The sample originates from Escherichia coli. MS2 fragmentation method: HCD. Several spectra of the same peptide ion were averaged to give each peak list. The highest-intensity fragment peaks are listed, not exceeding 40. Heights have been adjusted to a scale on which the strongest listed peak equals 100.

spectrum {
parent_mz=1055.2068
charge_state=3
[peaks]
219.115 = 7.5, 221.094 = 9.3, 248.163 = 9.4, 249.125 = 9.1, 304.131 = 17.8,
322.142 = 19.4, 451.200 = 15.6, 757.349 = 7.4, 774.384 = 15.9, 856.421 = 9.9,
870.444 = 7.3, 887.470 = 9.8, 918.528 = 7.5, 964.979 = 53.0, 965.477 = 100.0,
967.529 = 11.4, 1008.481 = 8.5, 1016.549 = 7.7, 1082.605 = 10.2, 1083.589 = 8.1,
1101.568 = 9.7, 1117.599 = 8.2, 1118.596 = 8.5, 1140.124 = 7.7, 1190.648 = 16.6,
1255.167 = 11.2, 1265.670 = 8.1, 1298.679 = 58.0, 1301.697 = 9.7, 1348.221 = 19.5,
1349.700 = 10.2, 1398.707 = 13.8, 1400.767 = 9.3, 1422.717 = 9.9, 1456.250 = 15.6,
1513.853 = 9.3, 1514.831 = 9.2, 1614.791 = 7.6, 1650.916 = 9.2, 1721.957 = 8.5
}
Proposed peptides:
1) GYTFVSETDTEVIAHLVNWELKQGGTLR, near certain
Explained intensity: 41% | Bonds covered: 13 of 27 | Taxon: Escherichia coli | Residues whose order the peaks leave open: G1-Y2, T10-I13, N18-R28
Fragment annotation:
* 221.094 = b2
* 249.125 = int. TF
* 304.131 = b3-H2O
* 322.142 = b3
* 451.200 = b4-H2O
* 1082.605 = y19^2+
* 1140.124 = y20^2+
* 1190.648 = y21^2+
* 1255.167 = y22^2+
* 1298.679 = y23^2+
* 1301.697 = y11
* 1348.221 = y24^2+
* 1400.767 = y12
* 1513.853 = y13
* 1514.831 = y13 iso1
* 1650.916 = y14
* 1721.957 = y15